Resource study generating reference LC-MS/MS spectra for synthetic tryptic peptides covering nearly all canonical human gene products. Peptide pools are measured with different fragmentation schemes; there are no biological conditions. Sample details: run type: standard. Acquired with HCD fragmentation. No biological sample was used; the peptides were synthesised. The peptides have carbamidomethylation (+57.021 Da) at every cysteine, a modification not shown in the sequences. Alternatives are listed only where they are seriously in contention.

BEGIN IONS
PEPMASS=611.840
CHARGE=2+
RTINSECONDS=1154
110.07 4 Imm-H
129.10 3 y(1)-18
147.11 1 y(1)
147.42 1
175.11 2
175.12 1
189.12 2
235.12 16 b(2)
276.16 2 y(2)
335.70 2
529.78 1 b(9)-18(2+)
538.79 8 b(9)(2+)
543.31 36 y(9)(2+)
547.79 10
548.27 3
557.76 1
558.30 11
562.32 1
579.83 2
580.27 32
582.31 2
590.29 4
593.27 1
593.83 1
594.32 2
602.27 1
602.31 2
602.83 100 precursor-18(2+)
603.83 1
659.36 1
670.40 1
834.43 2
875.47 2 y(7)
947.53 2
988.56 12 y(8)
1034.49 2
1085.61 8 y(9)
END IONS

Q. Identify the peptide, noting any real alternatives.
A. HPLCARLVEK
Estimated confidence: very high

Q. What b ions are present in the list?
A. b2 and b9.

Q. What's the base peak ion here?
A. m/z 602.83 is identified as precursor-18(2+), representing the whole peptide after loss of water.